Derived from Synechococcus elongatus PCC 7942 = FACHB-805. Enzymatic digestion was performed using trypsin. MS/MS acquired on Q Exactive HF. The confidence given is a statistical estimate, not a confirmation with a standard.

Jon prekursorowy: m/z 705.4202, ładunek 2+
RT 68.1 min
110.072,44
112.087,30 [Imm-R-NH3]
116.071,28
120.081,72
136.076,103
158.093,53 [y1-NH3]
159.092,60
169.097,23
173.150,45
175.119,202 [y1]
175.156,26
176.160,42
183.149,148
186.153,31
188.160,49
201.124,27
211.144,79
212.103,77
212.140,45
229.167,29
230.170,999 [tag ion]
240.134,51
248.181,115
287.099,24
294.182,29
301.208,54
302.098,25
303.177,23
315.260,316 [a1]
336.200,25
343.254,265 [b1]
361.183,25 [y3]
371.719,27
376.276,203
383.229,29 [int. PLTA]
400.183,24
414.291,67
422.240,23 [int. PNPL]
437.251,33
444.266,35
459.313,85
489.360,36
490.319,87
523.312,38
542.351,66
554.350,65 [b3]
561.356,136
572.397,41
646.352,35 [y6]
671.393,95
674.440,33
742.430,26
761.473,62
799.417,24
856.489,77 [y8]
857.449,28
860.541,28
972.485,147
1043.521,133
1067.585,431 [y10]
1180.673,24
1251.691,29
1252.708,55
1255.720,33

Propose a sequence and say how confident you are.
[TMT6plex]-IPNPLTAIGER
Confidence: 99%
Further peaks fit a co-eluting peptide: [TMT6plex]-ALQEADDAPIVSLANK[TMT6plex], charge 3, m/z 705.07; its peaks: y1 376.276, b2 414.291, y2 490.319, b3 542.351, y3 561.356, b4 671.393, y4 674.440, b5 742.430, y5 761.473, y6 860.541, b7 972.485, b8 1043.521